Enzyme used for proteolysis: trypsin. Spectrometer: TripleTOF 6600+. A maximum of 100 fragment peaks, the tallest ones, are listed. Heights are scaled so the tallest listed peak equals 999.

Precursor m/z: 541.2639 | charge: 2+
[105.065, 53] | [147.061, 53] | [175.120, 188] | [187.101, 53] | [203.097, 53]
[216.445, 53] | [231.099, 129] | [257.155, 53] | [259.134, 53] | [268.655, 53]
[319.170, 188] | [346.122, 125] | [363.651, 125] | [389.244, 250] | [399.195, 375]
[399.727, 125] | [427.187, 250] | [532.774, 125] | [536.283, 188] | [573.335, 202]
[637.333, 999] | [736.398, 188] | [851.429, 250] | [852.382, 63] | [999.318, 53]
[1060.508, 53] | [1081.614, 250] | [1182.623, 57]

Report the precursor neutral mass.
With 1.00728 as the proton mass, (m/z − 1.00728) × 2 = 1080.513 Da.

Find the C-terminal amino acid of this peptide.
R (arginine).

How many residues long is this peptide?
Residue count: 9.

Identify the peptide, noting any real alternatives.
1. ETDVTM(ox)LTR	secure

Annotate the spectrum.
175.120 = y1 | 231.099 = b2 | 319.170 = y5^2 | 346.122 = b3 | 389.244 = y3 | 427.187 = b4-H2O | 536.283 = y4 | 573.335 = y5-CH4SO | 637.333 = y5 | 736.398 = y6 | 851.429 = y7

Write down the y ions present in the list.
y1, y3, y4, y5, y6 and y7.

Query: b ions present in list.
b2 and b3.

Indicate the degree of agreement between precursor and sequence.
The calculated m/z equals 541.2633; accordingly, the error equals +1.0 ppm.

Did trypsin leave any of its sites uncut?
Zero.